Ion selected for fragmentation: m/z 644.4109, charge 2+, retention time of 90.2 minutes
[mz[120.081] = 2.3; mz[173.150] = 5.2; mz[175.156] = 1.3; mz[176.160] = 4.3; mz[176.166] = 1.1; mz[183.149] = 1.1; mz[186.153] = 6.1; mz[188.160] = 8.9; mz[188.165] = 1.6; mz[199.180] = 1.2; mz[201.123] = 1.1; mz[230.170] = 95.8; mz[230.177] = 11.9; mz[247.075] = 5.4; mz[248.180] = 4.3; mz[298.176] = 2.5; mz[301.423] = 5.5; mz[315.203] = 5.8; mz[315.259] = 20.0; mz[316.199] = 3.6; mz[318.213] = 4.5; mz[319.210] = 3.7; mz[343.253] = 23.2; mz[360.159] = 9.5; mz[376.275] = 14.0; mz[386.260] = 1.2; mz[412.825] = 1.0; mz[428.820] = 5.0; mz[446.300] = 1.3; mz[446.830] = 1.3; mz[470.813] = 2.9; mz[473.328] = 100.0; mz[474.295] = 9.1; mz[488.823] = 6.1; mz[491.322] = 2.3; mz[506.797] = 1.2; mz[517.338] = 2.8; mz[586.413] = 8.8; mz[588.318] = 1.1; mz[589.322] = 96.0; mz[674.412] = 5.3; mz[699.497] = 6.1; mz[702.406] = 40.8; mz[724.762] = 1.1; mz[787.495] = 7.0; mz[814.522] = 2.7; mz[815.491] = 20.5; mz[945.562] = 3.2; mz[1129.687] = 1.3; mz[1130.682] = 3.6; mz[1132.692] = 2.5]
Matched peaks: 230.170 -> whole tag | 247.075 -> internal MD | 315.259 -> a1 | 343.253 -> b1 | 360.159 -> internal MDL | 376.275 -> y1 | 446.300 -> a2 | 473.328 -> y2 | 474.295 -> b2 | 586.413 -> y3 | 589.322 -> b3 | 674.412 -> a4 | 699.497 -> y4 | 702.406 -> b4 | 787.495 -> a5 | 814.522 -> y5 | 815.491 -> b5 | 945.562 -> y6
Top hit: (+229.16)-LMDLLPK(+229.16)
Probability: 99%
Not ruled out: none
Elemental formula: C54[13C]8H108N10[15N]2O14S
Theoretical neutral mass: 1286.8038 Da
Intensity explained: 81%
Source protein: Cleavage and polyadenylation specificity factor subunit 6 (Cpsf6, Q6NVF9)

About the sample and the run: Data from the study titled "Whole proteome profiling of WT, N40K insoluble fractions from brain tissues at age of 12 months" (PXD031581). Species sampled: Mus musculus. Recorded for this sample: run type: fraction series; material: hippocampus; time: 12 months of age; extract: RIPA-insoluble fraction (8 M urea, 2% SDS); tmt mix: wild type and N40K transgenic; fraction: 35. For digestion, trypsin was used. Peptides were fragmented with HCD and the spectra were recorded on Q Exactive HF.